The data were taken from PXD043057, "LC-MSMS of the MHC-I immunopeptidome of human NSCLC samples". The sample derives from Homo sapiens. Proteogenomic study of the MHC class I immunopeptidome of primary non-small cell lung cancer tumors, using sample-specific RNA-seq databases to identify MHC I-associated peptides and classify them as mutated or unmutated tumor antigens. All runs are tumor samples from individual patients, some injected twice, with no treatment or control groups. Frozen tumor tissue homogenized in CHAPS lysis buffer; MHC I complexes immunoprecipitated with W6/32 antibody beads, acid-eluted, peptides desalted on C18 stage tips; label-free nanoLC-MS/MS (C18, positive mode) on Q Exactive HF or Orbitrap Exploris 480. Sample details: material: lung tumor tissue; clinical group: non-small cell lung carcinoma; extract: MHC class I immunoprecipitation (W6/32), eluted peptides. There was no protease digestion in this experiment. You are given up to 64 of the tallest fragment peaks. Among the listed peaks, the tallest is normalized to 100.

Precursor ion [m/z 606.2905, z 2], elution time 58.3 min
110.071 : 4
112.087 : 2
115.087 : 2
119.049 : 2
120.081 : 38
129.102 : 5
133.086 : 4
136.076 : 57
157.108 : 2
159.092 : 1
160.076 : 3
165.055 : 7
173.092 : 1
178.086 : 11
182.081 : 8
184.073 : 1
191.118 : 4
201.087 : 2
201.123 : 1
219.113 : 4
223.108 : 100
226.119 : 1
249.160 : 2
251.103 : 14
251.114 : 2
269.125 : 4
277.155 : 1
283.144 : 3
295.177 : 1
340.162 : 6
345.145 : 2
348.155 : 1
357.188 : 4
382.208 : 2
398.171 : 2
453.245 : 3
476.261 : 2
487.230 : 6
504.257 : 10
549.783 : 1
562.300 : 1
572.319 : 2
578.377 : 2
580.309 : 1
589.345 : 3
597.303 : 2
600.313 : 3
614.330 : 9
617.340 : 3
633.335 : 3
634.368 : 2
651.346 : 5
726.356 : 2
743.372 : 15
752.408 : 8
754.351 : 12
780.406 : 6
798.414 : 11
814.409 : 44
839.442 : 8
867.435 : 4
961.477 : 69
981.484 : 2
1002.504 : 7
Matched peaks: 223.108 -> a2; 961.477 -> y7; 136.076 -> immonium Y; 814.409 -> y6; 120.081 -> immonium F; 743.372 -> y5; 251.103 -> b2; 754.351 -> b6; 504.257 -> int(FAER); 614.330 -> y4; 182.081 -> y1; 839.442 -> a7; 357.188 -> int(AER); 191.118 -> int(FA-CO); 219.113 -> int(FA); 867.435 -> b7; 597.303 -> y4-NH3; 345.145 -> y2; 201.087 -> int(AE); 398.171 -> b3; 249.160 -> int(LY-CO); 112.087 -> immonium R-NH3; 726.356 -> a6; 277.155 -> int(LY); 562.300 -> int(ERLY); 348.155 -> int(FAE); 173.092 -> int(AE-CO)
Putative peptide: SYFAERLYY - 99%
PTMs: none
Calculated monoisotopic mass: 1210.5659 Da
Precursor error: +0.5 ppm
Matched intensity: 76%
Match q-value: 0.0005
Precursor neutral mass: 1210.566 Da